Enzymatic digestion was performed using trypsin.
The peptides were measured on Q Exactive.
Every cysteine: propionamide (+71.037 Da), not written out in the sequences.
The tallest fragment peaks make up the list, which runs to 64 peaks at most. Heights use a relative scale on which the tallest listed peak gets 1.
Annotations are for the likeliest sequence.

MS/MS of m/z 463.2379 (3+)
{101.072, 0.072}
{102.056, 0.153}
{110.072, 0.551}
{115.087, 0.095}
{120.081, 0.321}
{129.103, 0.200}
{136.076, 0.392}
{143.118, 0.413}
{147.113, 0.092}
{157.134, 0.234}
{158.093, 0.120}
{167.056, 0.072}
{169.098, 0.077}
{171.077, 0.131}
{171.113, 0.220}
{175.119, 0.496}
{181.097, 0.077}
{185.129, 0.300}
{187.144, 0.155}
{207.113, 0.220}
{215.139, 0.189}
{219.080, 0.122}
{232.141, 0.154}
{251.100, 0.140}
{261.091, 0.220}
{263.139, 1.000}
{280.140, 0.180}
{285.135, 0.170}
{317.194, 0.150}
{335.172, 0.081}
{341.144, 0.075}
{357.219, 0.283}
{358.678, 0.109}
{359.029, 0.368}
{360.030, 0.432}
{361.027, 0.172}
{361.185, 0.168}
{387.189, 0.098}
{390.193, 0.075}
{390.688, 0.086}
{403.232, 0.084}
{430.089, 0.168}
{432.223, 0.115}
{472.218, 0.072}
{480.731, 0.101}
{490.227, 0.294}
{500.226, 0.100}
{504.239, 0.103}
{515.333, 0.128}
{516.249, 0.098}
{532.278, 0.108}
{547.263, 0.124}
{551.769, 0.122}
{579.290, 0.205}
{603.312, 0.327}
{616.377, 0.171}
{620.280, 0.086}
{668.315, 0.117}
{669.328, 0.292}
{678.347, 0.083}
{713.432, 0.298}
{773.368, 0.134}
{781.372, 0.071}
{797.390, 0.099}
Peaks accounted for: 175.119 [y1 +R], 232.141 [y2 +G], 361.185 [y3 +E], 181.097 [y3++], 490.227 [y4 +E], 603.312 [y5 +L], 285.135 [b2 +FH], 500.226 [b4 +SQ], 158.093 [y1-NH3], 472.218 [y4-H2O], 668.315 [b6-H2O], 101.072 [imm. Q], 102.056 [imm. E], 110.072 [imm. H], 120.081 [imm. F]
Peptide: FHSQVSVLEEGR
Confidence: almost certain, 99%
PTMs: none
Molecular formula: C60H94N18O20
Theoretical neutral mass: 1386.6892 Da
Matched intensity: 26%
Bonds covered: 7 of 11
Stretches of unproven order: F1-H2, S3-Q4, V5-V7